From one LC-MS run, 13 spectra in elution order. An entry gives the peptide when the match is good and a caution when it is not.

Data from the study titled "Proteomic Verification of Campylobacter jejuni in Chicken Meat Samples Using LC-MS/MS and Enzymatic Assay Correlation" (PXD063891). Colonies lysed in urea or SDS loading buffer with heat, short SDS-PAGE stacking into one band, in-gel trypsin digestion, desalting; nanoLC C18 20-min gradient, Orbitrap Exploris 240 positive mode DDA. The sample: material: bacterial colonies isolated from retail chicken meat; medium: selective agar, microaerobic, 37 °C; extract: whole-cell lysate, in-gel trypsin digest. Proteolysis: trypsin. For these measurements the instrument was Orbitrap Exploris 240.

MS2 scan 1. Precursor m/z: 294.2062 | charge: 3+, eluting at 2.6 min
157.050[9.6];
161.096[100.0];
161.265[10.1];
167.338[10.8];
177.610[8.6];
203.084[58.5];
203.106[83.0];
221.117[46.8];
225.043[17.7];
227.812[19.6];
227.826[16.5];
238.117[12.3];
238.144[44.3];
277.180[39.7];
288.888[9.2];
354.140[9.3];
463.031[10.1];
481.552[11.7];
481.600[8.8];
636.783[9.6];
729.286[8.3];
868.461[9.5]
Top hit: no reliable match

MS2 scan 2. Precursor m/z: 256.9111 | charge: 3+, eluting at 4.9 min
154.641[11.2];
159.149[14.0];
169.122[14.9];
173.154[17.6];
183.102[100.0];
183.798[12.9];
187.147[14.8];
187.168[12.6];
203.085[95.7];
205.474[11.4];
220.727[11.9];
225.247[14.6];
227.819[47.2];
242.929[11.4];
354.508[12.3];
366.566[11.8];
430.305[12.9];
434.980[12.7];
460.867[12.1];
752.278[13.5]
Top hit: no reliable match

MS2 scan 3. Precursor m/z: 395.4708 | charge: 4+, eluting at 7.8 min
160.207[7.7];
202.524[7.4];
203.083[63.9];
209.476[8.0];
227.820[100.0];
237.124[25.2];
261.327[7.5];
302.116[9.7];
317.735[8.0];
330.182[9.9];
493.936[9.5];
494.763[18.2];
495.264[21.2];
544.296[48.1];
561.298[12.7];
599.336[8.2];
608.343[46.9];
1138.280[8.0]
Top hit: VTYKVEATRVEQR
Estimated probability: 90%
What each peak is: 493.94: y12+++, 494.76: y8++, 495.26: y8++ isotope, 544.30: y9++, 599.34: y10-H2O++, 608.34: y10++

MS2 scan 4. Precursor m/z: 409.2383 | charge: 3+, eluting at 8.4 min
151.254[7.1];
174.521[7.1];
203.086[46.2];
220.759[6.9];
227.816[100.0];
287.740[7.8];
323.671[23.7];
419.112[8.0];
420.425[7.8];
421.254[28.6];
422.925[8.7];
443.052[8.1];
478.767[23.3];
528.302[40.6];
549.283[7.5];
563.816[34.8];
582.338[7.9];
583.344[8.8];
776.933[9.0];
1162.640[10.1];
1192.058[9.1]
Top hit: VAVDTGVVRGPR
Estimated probability: 90%
What each peak is: 421.25: y8++, 478.77: y9++, 528.30: y10++, 563.82: y11++

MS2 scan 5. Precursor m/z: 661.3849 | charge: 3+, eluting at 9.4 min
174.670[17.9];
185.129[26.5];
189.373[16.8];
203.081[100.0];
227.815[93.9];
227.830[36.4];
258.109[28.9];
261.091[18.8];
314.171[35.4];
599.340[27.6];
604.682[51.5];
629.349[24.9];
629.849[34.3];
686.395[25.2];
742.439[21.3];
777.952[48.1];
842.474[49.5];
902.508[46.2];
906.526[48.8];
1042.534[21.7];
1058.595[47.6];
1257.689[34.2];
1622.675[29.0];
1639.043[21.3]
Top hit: no confident match

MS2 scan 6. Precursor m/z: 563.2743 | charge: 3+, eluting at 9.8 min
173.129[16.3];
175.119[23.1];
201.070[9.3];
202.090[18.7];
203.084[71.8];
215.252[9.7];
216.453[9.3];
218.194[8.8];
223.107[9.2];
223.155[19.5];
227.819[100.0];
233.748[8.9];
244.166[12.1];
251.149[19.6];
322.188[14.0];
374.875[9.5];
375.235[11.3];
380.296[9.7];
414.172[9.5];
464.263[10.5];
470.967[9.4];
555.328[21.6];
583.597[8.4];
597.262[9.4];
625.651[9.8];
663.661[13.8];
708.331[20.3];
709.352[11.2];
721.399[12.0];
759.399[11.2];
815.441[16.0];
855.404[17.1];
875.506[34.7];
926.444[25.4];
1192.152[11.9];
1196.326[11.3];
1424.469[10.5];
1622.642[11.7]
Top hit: FKDDQKAFEDAFAR
Estimated probability: 90%
What each peak is: 175.12: y1, 464.26: y4, 708.33: y6, 855.40: y7, 926.44: y8

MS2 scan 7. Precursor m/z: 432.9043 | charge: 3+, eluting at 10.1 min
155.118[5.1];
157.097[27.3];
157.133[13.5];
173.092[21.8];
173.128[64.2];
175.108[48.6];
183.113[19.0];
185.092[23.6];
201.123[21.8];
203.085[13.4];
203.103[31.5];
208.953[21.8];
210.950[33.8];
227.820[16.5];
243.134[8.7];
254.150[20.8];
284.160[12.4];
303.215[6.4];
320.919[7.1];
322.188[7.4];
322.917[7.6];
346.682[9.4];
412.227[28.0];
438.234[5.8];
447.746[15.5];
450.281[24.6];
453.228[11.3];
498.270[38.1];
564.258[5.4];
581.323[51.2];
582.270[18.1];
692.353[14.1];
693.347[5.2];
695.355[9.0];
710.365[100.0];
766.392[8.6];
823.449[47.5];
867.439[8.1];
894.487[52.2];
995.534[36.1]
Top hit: TTVTAIEMFRK
Estimated probability: 99%
What each peak is: 173.09: int. TA, 173.13: int. TV-CO, 175.11: a2, 183.11: int. TV-H2O, 185.09: b2-H2O, 201.12: int. TV, 203.10: b2, 243.13: int. IE, 284.16: b3-H2O, 303.22: y2, 346.68: y5-H2O++, 412.23: y6++, 447.75: y7++, 450.28: y3, 498.27: y8++, 564.26: int. EMFR, 581.32: y4, 692.35: y5-H2O, 710.37: y5, 823.45: y6, 894.49: y7, 995.53: y8

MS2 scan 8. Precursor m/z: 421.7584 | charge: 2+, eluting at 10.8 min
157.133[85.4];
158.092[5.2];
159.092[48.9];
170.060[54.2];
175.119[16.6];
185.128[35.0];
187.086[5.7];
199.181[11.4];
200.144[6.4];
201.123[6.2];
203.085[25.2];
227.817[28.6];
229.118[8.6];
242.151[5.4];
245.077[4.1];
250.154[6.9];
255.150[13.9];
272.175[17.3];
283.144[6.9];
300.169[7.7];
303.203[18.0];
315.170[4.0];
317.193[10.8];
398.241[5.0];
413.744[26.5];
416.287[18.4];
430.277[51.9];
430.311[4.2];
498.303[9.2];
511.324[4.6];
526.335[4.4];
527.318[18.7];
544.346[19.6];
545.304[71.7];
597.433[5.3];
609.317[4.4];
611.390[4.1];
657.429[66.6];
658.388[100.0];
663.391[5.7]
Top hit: ALLDLAAR
Estimated probability: 90%
What each peak is: 157.13: a2, 158.09: y1-NH3, 175.12: y1, 185.13: b2, 201.12: int. LD-CO, 229.12: int. LD, 300.17: y3-NH3, 317.19: y3, 430.28: y4, 545.30: y5, 658.39: y6

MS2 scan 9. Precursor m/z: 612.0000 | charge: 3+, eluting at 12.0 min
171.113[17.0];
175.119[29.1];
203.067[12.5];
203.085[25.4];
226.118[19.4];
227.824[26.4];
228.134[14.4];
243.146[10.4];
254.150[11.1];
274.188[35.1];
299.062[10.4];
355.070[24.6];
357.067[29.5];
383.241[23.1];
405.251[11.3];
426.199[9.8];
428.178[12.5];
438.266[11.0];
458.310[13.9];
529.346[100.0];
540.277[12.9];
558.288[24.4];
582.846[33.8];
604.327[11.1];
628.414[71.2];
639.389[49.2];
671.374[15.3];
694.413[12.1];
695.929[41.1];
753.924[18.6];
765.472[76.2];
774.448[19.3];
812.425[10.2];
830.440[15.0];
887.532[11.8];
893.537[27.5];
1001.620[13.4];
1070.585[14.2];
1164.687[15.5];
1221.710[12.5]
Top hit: no reliable match

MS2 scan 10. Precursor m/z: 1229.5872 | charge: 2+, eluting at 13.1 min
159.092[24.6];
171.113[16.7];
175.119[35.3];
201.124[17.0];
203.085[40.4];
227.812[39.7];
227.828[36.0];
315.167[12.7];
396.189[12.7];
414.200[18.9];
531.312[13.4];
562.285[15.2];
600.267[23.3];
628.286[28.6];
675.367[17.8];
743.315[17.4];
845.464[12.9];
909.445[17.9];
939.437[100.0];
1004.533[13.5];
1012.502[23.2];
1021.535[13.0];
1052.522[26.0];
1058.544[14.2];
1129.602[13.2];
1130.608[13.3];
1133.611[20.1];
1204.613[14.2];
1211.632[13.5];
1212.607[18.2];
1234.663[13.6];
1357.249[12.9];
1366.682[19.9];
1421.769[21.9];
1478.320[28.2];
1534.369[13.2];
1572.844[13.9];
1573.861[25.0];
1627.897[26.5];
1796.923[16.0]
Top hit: WVASDDAAYISGAVIPVDGGLGMGH
Estimated probability: 60%
What each peak is: 159.09: imm. W, 315.17: int. SGAV, 628.29: y7, 743.32: y8, 939.44: y10, 1052.52: y11, 1204.61: y13-H2O, 1366.68: y15

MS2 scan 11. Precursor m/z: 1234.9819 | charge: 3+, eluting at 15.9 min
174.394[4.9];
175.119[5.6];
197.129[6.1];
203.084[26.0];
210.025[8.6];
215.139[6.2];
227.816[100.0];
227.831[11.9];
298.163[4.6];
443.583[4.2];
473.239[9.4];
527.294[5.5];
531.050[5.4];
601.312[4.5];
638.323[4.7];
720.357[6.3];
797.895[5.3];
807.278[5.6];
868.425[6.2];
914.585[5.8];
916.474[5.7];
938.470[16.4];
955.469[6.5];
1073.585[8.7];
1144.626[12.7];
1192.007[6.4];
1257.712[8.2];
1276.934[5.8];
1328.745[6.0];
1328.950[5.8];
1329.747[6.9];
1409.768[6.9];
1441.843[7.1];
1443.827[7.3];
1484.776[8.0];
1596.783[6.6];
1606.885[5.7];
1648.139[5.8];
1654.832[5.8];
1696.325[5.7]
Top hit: ELNVEAEGIEIGPSPVDAALAADLALAIEDLDLTVR
Estimated probability: 60%
What each peak is: 175.12: y1, 215.14: a2, 638.32: b6-H2O, 955.47: b9, 1073.59: y9, 1144.63: y10, 1257.71: y11, 1328.75: y12, 1329.75: y12 isotope, 1441.84: y13

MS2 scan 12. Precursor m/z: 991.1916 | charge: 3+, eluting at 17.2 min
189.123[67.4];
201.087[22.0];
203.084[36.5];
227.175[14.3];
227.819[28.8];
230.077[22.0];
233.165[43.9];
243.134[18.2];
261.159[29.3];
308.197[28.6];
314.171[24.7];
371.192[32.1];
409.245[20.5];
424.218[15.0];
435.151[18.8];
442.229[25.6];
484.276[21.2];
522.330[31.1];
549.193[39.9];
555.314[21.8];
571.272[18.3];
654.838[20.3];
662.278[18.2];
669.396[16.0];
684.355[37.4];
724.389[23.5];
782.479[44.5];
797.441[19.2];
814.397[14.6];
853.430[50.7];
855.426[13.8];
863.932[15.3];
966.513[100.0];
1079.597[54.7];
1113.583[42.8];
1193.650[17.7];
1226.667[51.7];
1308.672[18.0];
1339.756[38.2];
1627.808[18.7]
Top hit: FLPPLTISDELLNDGFDVIEAGLAEILG
Estimated probability: 90%
What each peak is: 189.12: y2, 233.17: a2, 261.16: b2, 308.20: int. LPP, 314.17: int. IEA, 371.19: int. IEAG, 409.25: int. PPLT, 435.15: int. DGFD, 484.28: y5-H2O, 522.33: int. PPLTI, 669.40: b6, 782.48: b7, 1113.58: b10, 1226.67: b11, 1339.76: b12

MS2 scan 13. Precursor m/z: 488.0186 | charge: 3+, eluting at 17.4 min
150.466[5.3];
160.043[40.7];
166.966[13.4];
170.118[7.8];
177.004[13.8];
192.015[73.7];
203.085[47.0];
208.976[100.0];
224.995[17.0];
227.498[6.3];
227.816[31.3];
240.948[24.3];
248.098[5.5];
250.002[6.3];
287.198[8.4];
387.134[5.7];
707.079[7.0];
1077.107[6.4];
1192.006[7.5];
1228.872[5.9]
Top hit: unknown